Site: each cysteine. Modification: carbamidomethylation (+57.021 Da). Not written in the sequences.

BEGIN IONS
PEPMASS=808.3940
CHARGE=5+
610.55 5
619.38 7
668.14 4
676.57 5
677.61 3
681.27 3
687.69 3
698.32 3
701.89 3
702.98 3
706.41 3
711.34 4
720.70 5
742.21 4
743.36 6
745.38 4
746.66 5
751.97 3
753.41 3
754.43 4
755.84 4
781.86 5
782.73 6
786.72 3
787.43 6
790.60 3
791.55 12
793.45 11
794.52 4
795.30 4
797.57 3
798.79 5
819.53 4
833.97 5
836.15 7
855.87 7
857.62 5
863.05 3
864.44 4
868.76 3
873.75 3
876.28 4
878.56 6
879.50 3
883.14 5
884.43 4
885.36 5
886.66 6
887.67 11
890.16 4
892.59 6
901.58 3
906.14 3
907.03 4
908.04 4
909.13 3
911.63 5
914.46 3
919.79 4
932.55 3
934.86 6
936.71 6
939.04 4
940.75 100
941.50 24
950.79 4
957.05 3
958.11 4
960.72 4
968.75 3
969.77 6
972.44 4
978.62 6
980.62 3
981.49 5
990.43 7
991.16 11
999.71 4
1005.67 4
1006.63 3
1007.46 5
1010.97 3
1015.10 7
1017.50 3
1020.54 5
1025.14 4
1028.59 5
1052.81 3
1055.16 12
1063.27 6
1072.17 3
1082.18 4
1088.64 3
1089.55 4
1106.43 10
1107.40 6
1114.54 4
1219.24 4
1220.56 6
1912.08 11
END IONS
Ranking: {"AFEEAASGIDDIPFGVTSEADLFKEYEVESDGIVLFK": "good"}
Modifications: none | Monoisotopic mass: 4036.9357 Da | Mass error: -0.5 ppm | Explained intensity: 28% | Backbone bonds with an ion: 7 of 36 | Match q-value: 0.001 | Measured neutral mass: 4036.934 Da
Ion assignments:
791.55,y7
878.56,y8
1007.46,y9
940.75,y25+++
1055.16,y28+++
706.41,b7
876.28,b9
991.16,b10
1106.43,b11 or y10
879.50,y8 13C

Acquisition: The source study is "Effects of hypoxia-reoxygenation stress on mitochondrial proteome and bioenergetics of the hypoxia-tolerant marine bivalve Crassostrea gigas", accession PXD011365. Sample source (organism): Magallana gigas. Conditions of this sample: material: gill mitochondria; extract: phosphoprotein-enriched mitochondrial proteins. enzyme=trypsin. Fragment m/z values are accurate only to about 0.5.